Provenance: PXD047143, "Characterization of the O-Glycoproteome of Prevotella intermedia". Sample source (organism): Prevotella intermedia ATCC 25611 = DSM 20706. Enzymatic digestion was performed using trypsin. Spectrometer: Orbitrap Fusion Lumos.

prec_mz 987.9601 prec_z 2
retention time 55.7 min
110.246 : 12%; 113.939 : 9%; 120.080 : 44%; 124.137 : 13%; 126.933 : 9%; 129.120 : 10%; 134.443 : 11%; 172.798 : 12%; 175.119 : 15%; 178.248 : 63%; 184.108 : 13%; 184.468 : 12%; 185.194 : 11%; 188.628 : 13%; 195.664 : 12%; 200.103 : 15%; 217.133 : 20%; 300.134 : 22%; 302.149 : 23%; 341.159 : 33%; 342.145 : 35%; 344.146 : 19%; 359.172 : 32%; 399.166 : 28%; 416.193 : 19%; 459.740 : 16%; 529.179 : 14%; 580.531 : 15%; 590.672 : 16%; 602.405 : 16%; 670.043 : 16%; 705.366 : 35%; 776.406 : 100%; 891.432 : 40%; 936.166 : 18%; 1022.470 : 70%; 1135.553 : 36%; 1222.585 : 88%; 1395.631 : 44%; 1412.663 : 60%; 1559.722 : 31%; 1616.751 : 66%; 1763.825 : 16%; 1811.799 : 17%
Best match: NPFGFW[Trp->Kynurenin]SIMDAGPYVNR
ID confidence: fairly confident
Other contenders: none close
Mods: oxidation to kynurenine on W6; Formula: C91H127N23O25S; Theoretical neutral mass: 1973.9094 Da; Backbone bonds with an ion: 11 of 16
Fragment matches:
110.246 : 12% "n/a"; 113.939 : 9% "n/a"; 120.080 : 44% "immonium F"; 124.137 : 13% "n/a"; 126.933 : 9% "n/a"; 129.120 : 10% "n/a"; 134.443 : 11% "n/a"; 172.798 : 12% "n/a"; 175.119 : 15% "y1"; 178.248 : 63% "n/a"; 184.108 : 13% "a2"; 184.468 : 12% "n/a"; 185.194 : 11% "n/a"; 188.628 : 13% "n/a"; 195.664 : 12% "n/a"; 200.103 : 15% "n/a"; 217.133 : 20% "n/a"; 300.134 : 22% "n/a"; 302.149 : 23% "internal PFG"; 341.159 : 33% "b3-H2O"; 342.145 : 35% "b3-NH3"; 344.146 : 19% "n/a"; 359.172 : 32% "b3"; 399.166 : 28% "b4-NH3"; 416.193 : 19% "b4"; 459.740 : 16% "n/a"; 529.179 : 14% "n/a"; 580.531 : 15% "n/a"; 590.672 : 16% "n/a"; 602.405 : 16% "n/a"; 670.043 : 16% "n/a"; 705.366 : 35% "y6"; 776.406 : 100% "y7"; 891.432 : 40% "y8"; 936.166 : 18% "n/a"; 1022.470 : 70% "y9"; 1135.553 : 36% "y10"; 1222.585 : 88% "y11"; 1395.631 : 44% "y12-NH3"; 1412.663 : 60% "y12"; 1559.722 : 31% "y13"; 1616.751 : 66% "y14"; 1763.825 : 16% "y15"; 1811.799 : 17% "n/a"